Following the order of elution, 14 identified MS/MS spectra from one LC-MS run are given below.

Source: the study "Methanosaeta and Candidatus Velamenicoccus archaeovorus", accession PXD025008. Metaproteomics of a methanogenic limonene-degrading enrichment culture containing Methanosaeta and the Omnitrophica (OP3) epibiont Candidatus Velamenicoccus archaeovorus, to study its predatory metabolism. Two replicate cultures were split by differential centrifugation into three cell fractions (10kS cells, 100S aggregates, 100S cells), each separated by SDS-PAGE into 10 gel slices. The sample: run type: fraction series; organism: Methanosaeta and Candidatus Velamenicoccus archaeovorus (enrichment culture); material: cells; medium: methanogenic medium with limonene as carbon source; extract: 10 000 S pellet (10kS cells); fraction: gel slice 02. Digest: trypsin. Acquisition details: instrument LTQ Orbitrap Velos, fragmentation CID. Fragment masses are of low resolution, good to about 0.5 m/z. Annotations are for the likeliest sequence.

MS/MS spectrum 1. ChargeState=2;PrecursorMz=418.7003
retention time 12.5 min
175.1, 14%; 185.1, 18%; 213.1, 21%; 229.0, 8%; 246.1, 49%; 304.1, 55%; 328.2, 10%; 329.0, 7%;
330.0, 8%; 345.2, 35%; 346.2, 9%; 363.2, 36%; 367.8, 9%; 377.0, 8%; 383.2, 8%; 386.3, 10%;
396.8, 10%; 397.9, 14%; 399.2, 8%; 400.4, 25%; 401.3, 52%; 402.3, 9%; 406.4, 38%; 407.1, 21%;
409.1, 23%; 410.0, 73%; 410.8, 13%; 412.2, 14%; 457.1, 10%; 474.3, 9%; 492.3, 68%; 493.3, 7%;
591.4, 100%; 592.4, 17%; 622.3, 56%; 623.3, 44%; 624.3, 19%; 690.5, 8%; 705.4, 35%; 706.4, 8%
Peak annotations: [(175.1, "y1 +R"), (363.2, "y3 +TS"), (492.3, "y4 +E"), (591.4, "y5 +V"), (705.4, "y6 +N"), (246.1, "b2 +MN"), (345.2, "b3 +V"), (229.0, "b2-17"), (328.2, "b3-17"), (457.1, "b4-17"), (474.3, "b4 or y4-18"), (410.0, "parent-18^2"), (493.3, "y4 M+1"), (592.4, "y5 M+1"), (706.4, "y6 M+1")]
What it could be:
1. MNVETSR (0.99)
Modified residues: none | Chemical formula: C32H57N11O13S | Precursor mass error: +0.3 ppm | Share of listed intensity explained: 49%

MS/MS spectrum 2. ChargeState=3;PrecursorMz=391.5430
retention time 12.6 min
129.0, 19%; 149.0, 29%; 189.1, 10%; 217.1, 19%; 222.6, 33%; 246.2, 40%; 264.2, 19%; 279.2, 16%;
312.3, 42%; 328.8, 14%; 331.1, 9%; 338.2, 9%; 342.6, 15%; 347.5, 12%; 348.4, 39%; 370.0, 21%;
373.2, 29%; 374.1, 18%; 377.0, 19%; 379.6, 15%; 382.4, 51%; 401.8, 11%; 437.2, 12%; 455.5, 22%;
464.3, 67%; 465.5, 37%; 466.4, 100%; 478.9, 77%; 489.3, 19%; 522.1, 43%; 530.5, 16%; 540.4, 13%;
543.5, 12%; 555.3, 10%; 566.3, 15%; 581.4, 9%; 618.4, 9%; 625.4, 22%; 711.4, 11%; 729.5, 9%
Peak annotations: [(246.2, "y2 +VK"), (489.3, "y4 +QD"), (618.4, "y5 +E"), (478.9, "y8^2 +KPI"), (543.5, "y9^2 +E"), (217.1, "b2 +SE"), (555.3, "b5 +KPI"), (342.6, "b6^2 +E"), (464.3, "b8^2 +QD"), (129.0, "y1-18"), (189.1, "a2")]
What it could be:
1. SEKPIEQDVK (0.99)
Modified residues: none | Chemical formula: C50H85N13O19 | Precursor mass error: -1.1 ppm | Share of listed intensity explained: 30%

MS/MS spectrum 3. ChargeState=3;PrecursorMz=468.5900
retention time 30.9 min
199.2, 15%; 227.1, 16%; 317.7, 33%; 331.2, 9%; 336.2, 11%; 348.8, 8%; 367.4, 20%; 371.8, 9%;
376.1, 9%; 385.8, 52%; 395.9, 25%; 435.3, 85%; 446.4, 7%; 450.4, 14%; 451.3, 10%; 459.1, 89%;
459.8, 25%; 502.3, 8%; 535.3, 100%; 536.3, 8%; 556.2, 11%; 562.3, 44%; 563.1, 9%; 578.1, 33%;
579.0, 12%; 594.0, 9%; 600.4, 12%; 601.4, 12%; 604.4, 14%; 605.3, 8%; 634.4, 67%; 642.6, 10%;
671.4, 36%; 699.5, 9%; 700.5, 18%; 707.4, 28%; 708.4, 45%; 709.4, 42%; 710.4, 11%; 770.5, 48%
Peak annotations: [(535.3, "y5"), (634.4, "y6 +V"), (317.7, "y6^2"), (367.4, "y7^2 +V"), (600.4, "b6"), (671.4, "b7 +A"), (336.2, "b7^2"), (770.5, "b8 +V"), (385.8, "b8^2"), (435.3, "b9^2 +V"), (594.0, "b12^2 +GEM"), (331.2, "y3-18"), (536.3, "y5 M+1")]
What it could be:
1. TIKGEAAVVGEMAK (0.99)
Modified residues: none | Chemical formula: C60H106N16O20S | Precursor mass error: -0.6 ppm | Share of listed intensity explained: 47%

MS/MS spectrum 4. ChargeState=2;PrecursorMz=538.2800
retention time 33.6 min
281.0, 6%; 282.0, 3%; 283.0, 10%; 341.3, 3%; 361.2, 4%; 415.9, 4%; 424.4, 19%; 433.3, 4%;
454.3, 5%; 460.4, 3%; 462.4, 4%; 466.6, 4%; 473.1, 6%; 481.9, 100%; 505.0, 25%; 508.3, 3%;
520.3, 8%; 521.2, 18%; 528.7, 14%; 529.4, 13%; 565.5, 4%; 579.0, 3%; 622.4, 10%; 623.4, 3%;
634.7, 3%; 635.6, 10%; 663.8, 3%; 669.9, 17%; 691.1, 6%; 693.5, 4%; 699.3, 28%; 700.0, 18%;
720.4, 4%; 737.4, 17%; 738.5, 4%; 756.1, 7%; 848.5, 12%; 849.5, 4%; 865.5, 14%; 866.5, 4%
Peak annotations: [(361.2, "y3 +SVR"), (508.3, "y4 +F"), (622.4, "y6 +GG"), (737.4, "y7 +D"), (865.5, "y8 +Q"), (433.3, "y8^2"), (481.9, "y9^2 +P"), (454.3, "b4"), (720.4, "y7-17"), (848.5, "y8-17"), (424.4, "y8-18^2"), (623.4, "y6 M+1"), (738.5, "y7 M+1"), (849.5, "y8-17 M+1"), (866.5, "y8 M+1")]
What it could be:
1. LPQDGGFSVR (0.99)
Modified residues: none | Chemical formula: C47H74N14O15 | Precursor mass error: -0.3 ppm | Share of listed intensity explained: 48%

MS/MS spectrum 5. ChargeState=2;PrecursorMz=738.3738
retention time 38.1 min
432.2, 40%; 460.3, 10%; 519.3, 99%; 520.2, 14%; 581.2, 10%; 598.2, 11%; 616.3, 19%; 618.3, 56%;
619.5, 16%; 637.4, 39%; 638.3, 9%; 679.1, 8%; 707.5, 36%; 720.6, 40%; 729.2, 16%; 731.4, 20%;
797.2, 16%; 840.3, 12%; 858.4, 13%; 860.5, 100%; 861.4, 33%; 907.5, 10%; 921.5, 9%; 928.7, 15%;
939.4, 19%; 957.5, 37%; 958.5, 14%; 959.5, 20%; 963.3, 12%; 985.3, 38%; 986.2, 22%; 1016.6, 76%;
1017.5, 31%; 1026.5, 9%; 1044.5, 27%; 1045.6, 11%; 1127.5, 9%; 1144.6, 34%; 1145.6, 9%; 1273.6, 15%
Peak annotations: [(432.2, "y4"), (519.3, "y5 +S"), (618.3, "y6 +V"), (731.4, "y7 +L"), (860.5, "y8 +E"), (959.5, "y9 +V"), (1016.6, "y10 +G"), (1144.6, "y11 +Q"), (1273.6, "y12 +E"), (637.4, "y12^2"), (460.3, "b4"), (616.3, "b6 +GV"), (858.4, "b8 +EL"), (957.5, "b9 +V"), (1044.5, "b10 +S"), (1127.5, "y11-17"), (598.2, "b6-18"), (939.4, "b9-18"), (1026.5, "b10-18"), (729.2, "parent-18^2"), (520.2, "y5 M+1"), (619.5, "y6 M+1"), (861.4, "y8 M+1"), (958.5, "b9 M+1"), (1017.5, "y10 M+1"), (1045.6, "b10 M+1"), (1145.6, "y11 M+1")]
What it could be:
1. TTEQGVELVSGPMK (0.99)
Modified residues: none | Chemical formula: C62H106N16O23S | Precursor mass error: -0.5 ppm | Share of listed intensity explained: 77%

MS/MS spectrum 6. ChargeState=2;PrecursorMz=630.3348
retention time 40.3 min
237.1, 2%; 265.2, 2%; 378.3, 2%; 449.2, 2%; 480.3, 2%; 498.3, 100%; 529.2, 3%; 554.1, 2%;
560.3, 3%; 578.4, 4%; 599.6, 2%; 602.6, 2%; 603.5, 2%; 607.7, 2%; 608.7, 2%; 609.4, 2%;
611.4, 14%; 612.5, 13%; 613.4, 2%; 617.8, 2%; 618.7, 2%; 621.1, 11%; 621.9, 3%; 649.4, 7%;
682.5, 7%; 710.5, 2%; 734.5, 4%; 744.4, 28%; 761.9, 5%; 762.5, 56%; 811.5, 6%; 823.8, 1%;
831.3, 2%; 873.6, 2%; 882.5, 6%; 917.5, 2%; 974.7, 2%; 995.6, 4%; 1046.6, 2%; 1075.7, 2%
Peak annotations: [(498.3, "y4"), (611.4, "y5 +L"), (682.5, "y6 +A"), (811.5, "y7 +E"), (882.5, "y8 +A"), (995.6, "y9 +L"), (265.2, "b2 +TY"), (378.3, "b3 +L"), (578.4, "b5 +AE"), (649.4, "b6 +A"), (762.5, "b7 +L"), (560.3, "b5-18"), (744.4, "b7-18"), (734.5, "a7"), (621.1, "parent-18^2")]
What it could be:
1. TYLAEALPPER (0.99)
Modified residues: none | Chemical formula: C57H90N14O18 | Precursor mass error: -0.6 ppm | Share of listed intensity explained: 80%

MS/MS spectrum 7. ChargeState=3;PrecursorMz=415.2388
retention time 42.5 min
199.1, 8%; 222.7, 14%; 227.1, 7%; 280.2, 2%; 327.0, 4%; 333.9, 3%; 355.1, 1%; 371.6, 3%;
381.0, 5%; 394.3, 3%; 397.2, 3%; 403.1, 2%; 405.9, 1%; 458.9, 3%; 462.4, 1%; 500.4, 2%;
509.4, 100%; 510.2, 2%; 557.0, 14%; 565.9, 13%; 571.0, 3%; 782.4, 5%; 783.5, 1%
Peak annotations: [(222.7, "y3^2 +LRR"), (280.2, "y4^2 +D"), (394.3, "y6^2 +LD"), (458.9, "y7^2 +E"), (509.4, "y8^2 +T"), (565.9, "y9^2 +L"), (227.1, "b2 +IL"), (500.4, "y8-18^2"), (557.0, "y9-18^2"), (782.4, "b7-18"), (199.1, "a2"), (783.5, "b7-18 M+1")]
What it could be:
1. ILTELDDLRR (0.99)
Modified residues: none | Chemical formula: C53H94N16O18 | Precursor mass error: +1.1 ppm | Share of listed intensity explained: 87%

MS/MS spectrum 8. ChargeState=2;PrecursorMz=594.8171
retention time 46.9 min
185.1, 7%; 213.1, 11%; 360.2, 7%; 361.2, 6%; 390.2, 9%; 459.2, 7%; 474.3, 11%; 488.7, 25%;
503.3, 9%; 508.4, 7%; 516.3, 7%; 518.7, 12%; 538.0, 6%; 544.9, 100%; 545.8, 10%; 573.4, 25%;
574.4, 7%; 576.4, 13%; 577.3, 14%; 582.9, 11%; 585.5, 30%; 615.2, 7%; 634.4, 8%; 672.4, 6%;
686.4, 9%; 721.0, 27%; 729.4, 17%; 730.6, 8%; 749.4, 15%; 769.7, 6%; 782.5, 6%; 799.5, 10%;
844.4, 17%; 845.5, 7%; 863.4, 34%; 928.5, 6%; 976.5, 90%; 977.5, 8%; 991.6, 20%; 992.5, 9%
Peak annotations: [(390.2, "y3 +ENK"), (503.3, "y4 +I"), (634.4, "y5 +M"), (749.4, "y6 +D"), (863.4, "y7 +N"), (976.5, "y8 +I"), (488.7, "y8^2"), (213.1, "b2 +LV"), (686.4, "b6"), (799.5, "b7 +I"), (928.5, "b8 +E"), (782.5, "b7-17"), (185.1, "a2"), (585.5, "parent-18^2"), (977.5, "y8 M+1")]
What it could be:
1. LVINDMIENK (0.99)
Modified residues: none | Chemical formula: C51H89N13O17S | Precursor mass error: -2.0 ppm | Share of listed intensity explained: 43%

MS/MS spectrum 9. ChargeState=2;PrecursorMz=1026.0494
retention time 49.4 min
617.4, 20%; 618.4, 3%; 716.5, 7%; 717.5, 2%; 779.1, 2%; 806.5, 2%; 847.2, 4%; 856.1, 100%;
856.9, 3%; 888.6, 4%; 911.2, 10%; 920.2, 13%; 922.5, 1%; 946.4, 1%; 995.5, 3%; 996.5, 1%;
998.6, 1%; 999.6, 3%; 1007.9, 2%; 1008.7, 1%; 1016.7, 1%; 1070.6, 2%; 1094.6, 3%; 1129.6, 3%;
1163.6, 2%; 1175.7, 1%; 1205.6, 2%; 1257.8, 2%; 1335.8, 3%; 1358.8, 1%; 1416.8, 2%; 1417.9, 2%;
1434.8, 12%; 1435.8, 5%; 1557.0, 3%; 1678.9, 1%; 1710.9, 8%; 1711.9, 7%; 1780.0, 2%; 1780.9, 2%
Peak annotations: [(617.4, "y5"), (716.5, "y6 +V"), (888.6, "y8 +GD"), (1129.6, "y10 +IQ"), (1557.0, "y14"), (1710.9, "y16 +PG"), (856.1, "y16^2"), (920.2, "y17^2 +Q"), (1335.8, "b13"), (1434.8, "b14 +V"), (1678.9, "b16 +PF"), (1780.0, "b17 +T"), (998.6, "y9-18"), (999.6, "y9-17"), (847.2, "y16-18^2"), (911.2, "y17-18^2"), (1416.8, "b14-18"), (618.4, "y5 M+1"), (717.5, "y6 M+1"), (1435.8, "b14 M+1"), (1711.9, "y16 M+1"), (1780.9, "b17 M+1")]
What it could be:
1. LVQPGPTTQIQGDVPFTPR (0.99)
Modified residues: none | Chemical formula: C92H147N25O28 | Precursor mass error: -0.2 ppm | Share of listed intensity explained: 88%

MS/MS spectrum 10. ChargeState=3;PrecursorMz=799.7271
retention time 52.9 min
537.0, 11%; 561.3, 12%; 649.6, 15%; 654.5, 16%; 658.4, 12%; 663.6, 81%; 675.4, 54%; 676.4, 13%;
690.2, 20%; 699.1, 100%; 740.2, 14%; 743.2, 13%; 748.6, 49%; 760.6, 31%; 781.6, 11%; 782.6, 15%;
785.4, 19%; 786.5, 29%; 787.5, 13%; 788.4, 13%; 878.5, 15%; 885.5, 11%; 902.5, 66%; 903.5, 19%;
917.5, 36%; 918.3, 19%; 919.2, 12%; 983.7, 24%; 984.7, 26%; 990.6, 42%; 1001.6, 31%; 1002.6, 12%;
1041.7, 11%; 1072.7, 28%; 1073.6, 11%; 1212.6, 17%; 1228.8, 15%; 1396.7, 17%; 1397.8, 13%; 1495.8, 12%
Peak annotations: [(561.3, "y4"), (675.4, "y5 +N"), (902.5, "y7 +VQ"), (1001.6, "y8 +V"), (1072.7, "y9 +A"), (537.0, "y9^2"), (760.6, "y13^2"), (878.5, "b8"), (1212.6, "b11 +YGN"), (663.6, "b12^2 +I"), (1396.7, "b13 +A"), (699.1, "b13^2"), (1495.8, "b14 +V"), (748.6, "b14^2"), (983.7, "b18^2"), (785.4, "y6-18"), (885.5, "y7-17"), (654.5, "b12-18^2"), (676.4, "y5 M+1"), (903.5, "y7 M+1"), (1002.6, "y8 M+1"), (1073.6, "y9 M+1"), (1397.8, "b13 M+1")]
What it could be:
1. LTAYENSVYGNIAVVQNEEQR (0.90)
Modified residues: none | Chemical formula: C103H161N29O37 | Precursor mass error: -0.6 ppm | Share of listed intensity explained: 68%

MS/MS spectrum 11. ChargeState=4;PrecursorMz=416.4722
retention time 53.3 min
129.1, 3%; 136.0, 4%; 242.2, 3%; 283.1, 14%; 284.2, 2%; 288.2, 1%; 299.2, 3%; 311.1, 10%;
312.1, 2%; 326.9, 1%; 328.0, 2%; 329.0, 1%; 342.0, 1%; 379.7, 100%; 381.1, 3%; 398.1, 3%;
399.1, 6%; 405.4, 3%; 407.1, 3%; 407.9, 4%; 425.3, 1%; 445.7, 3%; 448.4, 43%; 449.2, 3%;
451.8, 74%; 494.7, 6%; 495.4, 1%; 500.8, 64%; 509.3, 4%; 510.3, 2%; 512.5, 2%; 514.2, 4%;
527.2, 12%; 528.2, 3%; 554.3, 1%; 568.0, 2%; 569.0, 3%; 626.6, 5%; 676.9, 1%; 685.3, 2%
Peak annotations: [(448.4, "y7^2"), (512.5, "y8^2 +K"), (569.0, "y9^2 +L"), (379.7, "y9^3"), (626.6, "y10^2 +D"), (451.8, "y11^3 +T"), (500.8, "y12^3 +F"), (311.1, "b2 +YF"), (527.2, "b4 +TD"), (509.3, "b4-18"), (283.1, "a2"), (510.3, "b4-18 M+1"), (528.2, "b4 M+1")]
What it could be:
1. YFTDLKPIMEHIR (0.99)
Modified residues: none | Chemical formula: C77H119N19O20S | Precursor mass error: -0.2 ppm | Share of listed intensity explained: 82%

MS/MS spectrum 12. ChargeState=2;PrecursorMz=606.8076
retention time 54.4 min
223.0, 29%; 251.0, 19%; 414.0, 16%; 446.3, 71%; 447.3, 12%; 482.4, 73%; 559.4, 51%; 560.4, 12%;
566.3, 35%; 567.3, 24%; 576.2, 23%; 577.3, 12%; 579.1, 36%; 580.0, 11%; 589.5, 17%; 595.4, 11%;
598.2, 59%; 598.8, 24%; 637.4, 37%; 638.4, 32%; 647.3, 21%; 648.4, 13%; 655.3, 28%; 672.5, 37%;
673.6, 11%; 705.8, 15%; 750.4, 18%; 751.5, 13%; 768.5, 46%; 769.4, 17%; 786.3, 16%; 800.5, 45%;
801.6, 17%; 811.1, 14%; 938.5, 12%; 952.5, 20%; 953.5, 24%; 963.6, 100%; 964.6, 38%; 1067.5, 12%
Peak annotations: [(566.3, "y4"), (637.4, "y5 +A"), (750.4, "y6 +I"), (952.5, "y8 +SD"), (576.2, "b5"), (647.3, "b6 +A"), (598.2, "parent-18^2"), (577.3, "b5 M+1")]
What it could be:
1. LFSDIAPM[Oxidation]FR (0.90)
Modified residues: oxidation on M8 | Chemical formula: C56H85N13O15S | Precursor mass error: -0.2 ppm | Share of listed intensity explained: 20%

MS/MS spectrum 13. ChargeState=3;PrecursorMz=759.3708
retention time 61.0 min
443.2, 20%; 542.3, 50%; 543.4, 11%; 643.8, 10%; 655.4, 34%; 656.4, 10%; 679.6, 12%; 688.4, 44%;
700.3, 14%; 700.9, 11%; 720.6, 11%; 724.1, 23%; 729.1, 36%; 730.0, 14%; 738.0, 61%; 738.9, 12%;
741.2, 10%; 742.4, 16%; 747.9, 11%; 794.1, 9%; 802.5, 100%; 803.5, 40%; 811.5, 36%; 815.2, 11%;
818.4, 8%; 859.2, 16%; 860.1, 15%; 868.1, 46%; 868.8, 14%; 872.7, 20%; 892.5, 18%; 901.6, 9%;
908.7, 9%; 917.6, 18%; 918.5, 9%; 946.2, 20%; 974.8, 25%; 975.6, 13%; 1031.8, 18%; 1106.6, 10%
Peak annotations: [(443.2, "y4"), (542.3, "y5 +V"), (655.4, "y6 +I"), (802.5, "y7 +F"), (901.6, "y8 +V"), (643.8, "y11^2 +RND"), (700.3, "y12^2 +I"), (815.2, "y14^2 +ND"), (872.7, "y15^2 +D"), (946.2, "y16^2 +F"), (1031.8, "y18^2 +NG"), (688.4, "b12^2"), (738.0, "b13^2 +V"), (811.5, "b14^2 +F"), (868.1, "b15^2 +I"), (917.6, "b16^2 +V"), (729.1, "b13-18^2"), (908.7, "b16-18^2"), (974.8, "y17^2 or b17^2"), (543.4, "y5 M+1"), (656.4, "y6 M+1"), (803.5, "y7 M+1")]
What it could be:
1. VDNGFDNDIRNDVFIVNPGR (0.99)
Modified residues: none | Chemical formula: C98H150N30O33 | Precursor mass error: -3.3 ppm | Share of listed intensity explained: 74%

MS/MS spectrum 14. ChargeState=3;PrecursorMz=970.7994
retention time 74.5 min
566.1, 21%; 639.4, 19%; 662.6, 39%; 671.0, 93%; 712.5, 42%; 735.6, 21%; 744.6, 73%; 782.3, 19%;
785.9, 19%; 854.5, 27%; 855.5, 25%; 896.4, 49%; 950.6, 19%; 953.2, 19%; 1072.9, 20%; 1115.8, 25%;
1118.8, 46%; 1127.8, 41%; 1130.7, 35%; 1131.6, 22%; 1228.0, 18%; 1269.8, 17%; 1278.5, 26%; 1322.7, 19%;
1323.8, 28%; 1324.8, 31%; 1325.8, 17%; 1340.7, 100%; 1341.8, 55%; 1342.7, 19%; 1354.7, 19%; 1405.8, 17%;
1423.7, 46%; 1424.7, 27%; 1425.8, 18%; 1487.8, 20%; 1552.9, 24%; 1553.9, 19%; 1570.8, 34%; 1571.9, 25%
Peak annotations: [(782.3, "y7"), (896.4, "y8 +N"), (1130.7, "y10 +YA"), (1340.7, "y12 +PI"), (671.0, "y12^2"), (1487.8, "y13 +F"), (744.6, "y13^2"), (1127.8, "y20^2"), (1228.0, "y22^2 +TV"), (1278.5, "y23^2 +T"), (1324.8, "b12"), (1423.7, "b13 +V"), (712.5, "b13^2"), (1570.8, "b14 +F"), (785.9, "b14^2"), (1115.8, "b20^2"), (1322.7, "y12-18"), (735.6, "y13-18^2"), (639.4, "b6-18"), (1405.8, "b13-18"), (1131.6, "y10 M+1"), (1325.8, "b12 M+1"), (1341.8, "y12 M+1"), (1424.7, "b13 M+1"), (1571.9, "b14 M+1")]
What it could be:
1. ELITTVNDSGMYVFPIYANTDFQSGK (0.90)
Modified residues: none | Chemical formula: C131H196N30O43S | Precursor mass error: -1.0 ppm | Share of listed intensity explained: 71%